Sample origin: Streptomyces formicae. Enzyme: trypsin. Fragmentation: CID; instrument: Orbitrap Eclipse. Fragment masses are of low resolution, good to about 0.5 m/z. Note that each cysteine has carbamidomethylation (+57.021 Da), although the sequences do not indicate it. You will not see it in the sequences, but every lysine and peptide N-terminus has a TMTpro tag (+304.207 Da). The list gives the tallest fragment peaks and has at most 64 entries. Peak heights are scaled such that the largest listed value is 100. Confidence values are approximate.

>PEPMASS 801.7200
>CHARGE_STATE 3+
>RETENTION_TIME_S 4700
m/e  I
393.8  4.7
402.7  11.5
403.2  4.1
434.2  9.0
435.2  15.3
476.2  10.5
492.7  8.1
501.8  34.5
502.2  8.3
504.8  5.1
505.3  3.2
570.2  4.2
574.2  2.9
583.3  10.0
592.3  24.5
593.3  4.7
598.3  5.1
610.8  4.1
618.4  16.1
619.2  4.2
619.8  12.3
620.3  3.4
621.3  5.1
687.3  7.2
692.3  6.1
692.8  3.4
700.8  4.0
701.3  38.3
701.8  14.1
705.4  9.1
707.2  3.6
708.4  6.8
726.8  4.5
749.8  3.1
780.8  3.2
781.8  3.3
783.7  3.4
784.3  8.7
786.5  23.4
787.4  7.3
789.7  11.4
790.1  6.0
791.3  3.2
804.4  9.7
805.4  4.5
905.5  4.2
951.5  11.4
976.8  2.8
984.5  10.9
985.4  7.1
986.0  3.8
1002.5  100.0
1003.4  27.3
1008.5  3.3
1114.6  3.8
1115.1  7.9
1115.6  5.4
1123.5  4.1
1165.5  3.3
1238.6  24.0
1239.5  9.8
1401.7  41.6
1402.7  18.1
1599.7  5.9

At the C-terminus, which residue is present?
Arginine, i.e. R.

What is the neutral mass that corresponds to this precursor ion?
With 1.00728 as the proton mass, (m/z − 1.00728) × 3 = 2402.138 Da.

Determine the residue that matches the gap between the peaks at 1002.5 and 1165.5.
The difference is 163.0, which corresponds to tyrosine (Y), residue mass 163.1.

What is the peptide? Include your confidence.
EAISVFGDDYPTPDGTCVR (very high, 98%)

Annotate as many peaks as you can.
mz,ion
402.7,y7++ or b5++
434.2,y3 or b1
476.2,b6++
492.7,y9-H2O++
501.8,y9++
505.3,b2
583.3,y10++
592.3,y5
593.3,y5 isotope
610.8,b9-H2O++
618.4,b3
619.2,b3 isotope
619.8,b9++
687.3,b4-H2O
692.3,b10-H2O++
701.3,b10++
705.4,b4
707.2,y6
726.8,y13++
749.8,b11++
786.5,b5-H2O
787.4,b5-H2O isotope
804.4,b5 or y7
905.5,y8
951.5,b6
984.5,y9-H2O
1002.5,y9
1003.4,y9 isotope
1008.5,b7
1115.1,b18++
1123.5,b8
1165.5,y10
1238.6,b9
1239.5,b9 isotope
1401.7,b10
1402.7,b10 isotope

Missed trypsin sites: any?
Count: 0.

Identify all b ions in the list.
b2, b3, b4, b6, b7, b8, b9, b10, b11 and b18.

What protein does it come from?
UDP-glucose 4-epimerase (KY5_3340c, A0A291Q9W8), residues 199 to 217; it is shared, with other genes numbering 1.

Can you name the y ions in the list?
y5, y6, y8, y9, y10 and y13.